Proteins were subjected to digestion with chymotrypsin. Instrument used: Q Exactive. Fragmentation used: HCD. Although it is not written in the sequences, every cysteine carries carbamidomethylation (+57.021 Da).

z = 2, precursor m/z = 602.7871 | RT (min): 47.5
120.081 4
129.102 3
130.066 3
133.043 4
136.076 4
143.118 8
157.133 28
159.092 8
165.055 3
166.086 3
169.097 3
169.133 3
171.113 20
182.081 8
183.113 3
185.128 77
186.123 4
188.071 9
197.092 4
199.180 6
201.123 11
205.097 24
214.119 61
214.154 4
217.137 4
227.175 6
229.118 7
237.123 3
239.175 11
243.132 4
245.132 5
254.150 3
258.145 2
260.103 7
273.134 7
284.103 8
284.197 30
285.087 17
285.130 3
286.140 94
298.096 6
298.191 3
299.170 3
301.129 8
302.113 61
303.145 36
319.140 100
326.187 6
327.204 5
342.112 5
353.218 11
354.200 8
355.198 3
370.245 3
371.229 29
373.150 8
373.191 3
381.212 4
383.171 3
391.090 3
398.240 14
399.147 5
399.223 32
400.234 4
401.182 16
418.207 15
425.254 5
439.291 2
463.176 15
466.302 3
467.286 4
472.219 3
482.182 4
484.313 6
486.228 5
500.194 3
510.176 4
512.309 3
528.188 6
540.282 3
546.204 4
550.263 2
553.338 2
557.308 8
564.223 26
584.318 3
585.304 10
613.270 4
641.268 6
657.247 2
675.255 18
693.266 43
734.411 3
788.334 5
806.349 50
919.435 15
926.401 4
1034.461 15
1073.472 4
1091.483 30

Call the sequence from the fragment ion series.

Precursor record: m/z 602.7871 | charge 2+ | neutral mass 1203.560 Da.

y series, C-terminal residue first, counted from water plus a proton (19.018):
y1 166.086: +147.068 = F
y2 303.145: +137.059 = H
y3 463.176: +160.031 = C(+57.02)
y4 564.223: +101.047 = T
y5 693.266: +129.043 = E
y6 806.349: +113.083 = L/I
y7 919.435: +113.086 = L/I
y8 1034.461: +115.026 = D
y9 1091.483: +57.022 = G
Interval from the last y ion to the full peptide (MH+): 113.08 = L/I

The b ions, taken from the N-terminus, build up from a proton (1.007):
b2 171.113: +170.106 = tentatively A + V, or G + L/I, order unknown
b3 286.140: +115.027 = D
b4 399.223: +113.083 = L/I
b5 512.309: +113.086 = L/I

Peptide match LGDLLETCHF; calc. mass 1203.559 Da. Note that the steps do not separate L from I.

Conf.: confident
Fragment ions:
- imm F, 120.08
- imm C(cam), 133.04
- a2+, 143.12
- y1+, 166.09
- b2+, 171.11
- a3+, 258.15
- b3+, 286.14
- y2+, 303.15
- a4+, 371.23
- b4-H2O+, 381.21
- TCH internal, 399.15
- b4+, 399.22
- y3+, 463.18
- a5+, 484.31
- b5+, 512.31
- ETCH internal, 528.19
- y4+, 564.22
- y5-H2O+, 675.26
- y5+, 693.27
- y6-H2O+, 788.33
- y6+, 806.35
- y7+, 919.44
- y8+, 1034.46
- y9-H2O+, 1073.47
- y9+, 1091.48